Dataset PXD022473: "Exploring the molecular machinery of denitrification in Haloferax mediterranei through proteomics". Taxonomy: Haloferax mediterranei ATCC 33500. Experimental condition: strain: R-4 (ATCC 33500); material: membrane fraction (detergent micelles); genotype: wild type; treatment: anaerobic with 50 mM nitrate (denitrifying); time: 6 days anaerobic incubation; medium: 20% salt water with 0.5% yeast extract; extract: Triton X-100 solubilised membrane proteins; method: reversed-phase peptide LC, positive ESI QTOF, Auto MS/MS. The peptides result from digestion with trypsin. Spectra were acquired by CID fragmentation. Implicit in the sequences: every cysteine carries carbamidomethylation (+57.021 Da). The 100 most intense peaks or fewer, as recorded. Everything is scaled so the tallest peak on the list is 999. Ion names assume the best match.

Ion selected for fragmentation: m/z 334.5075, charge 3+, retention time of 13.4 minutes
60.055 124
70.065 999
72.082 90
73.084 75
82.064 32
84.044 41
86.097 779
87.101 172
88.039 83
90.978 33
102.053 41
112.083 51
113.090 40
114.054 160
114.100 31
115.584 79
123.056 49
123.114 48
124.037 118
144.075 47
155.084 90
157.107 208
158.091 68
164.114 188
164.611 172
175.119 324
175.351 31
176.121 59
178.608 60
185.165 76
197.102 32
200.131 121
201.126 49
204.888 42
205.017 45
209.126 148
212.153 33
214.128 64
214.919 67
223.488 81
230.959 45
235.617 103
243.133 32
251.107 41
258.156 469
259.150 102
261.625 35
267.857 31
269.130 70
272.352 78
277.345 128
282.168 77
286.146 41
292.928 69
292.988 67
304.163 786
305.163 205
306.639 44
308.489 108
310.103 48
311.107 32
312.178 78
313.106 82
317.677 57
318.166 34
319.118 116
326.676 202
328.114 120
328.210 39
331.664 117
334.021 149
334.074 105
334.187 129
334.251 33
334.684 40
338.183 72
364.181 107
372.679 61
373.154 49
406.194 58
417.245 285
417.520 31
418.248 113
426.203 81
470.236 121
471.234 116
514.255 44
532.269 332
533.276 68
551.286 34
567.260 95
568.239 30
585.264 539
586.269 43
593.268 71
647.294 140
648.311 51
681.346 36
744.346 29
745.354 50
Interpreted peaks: 175.119 (y(1)), 304.163 (y(2)), 417.245 (y(3)), 209.126 (y(3)++), 532.269 (y(4)), 647.294 (y(5)), 744.346 (y(6)), 372.679 (y(6)++), 258.156 (b(2)), 470.236 (b(4)), 235.617 (b(4)++), 585.264 (b(5)), 157.107 (y(1)-H2O), 158.091 (y(1)-NH3), 286.146 (y(2)-H2O), 514.255 (y(4)-H2O), 338.183 (b(3)-NH3), 567.260 (b(5)-H2O), 568.239 (b(5)-NH3), 243.133 (internal LE), 328.114 (internal PDD), 70.065 (immonium P), 84.044 (immonium E-H2O), 86.097 (immonium L/I), 88.039 (immonium D), 102.053 (immonium E), 87.101 (immonium L/I isotope), 176.121 (y(1) isotope), 305.163 (y(2) isotope), 418.248 (y(3) isotope), 533.276 (y(4) isotope), 586.269 (b(5) isotope)
Hits: {"RTPDDLER": "secure"}
Modifications: none
Source protein: proline dehydrogenase (yusM, I3R1E5)
Position in protein: 142-149
Stretches of unproven order: R1-T2